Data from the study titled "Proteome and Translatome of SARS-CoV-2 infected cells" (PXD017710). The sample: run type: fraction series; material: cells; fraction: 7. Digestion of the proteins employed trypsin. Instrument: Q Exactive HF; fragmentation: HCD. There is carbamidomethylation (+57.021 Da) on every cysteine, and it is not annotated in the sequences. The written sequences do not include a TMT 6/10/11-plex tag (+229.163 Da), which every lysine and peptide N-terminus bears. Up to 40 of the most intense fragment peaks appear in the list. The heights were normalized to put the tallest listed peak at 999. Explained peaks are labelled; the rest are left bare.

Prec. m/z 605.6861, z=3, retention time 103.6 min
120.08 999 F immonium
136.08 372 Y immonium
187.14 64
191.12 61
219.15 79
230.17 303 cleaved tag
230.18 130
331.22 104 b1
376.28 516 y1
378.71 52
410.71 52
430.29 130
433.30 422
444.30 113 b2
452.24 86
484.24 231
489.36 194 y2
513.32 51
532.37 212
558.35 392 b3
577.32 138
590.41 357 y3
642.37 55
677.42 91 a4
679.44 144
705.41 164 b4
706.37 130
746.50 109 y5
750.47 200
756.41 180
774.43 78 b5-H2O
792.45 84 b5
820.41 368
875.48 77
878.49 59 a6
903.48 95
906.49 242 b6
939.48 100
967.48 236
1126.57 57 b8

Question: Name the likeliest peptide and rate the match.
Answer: TLNFSNYGVTLK (prob. 0.99)

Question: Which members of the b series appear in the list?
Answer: b1, b2, b3, b4, b5, b6 and b8.

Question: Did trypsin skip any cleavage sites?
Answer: Missed cleavages: none.

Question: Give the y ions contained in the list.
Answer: y1, y2, y3 and y5.

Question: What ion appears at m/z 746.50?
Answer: The peak at m/z 746.50 is assigned to y5, which represents the last 5 residues (GVTLK), charge 1+.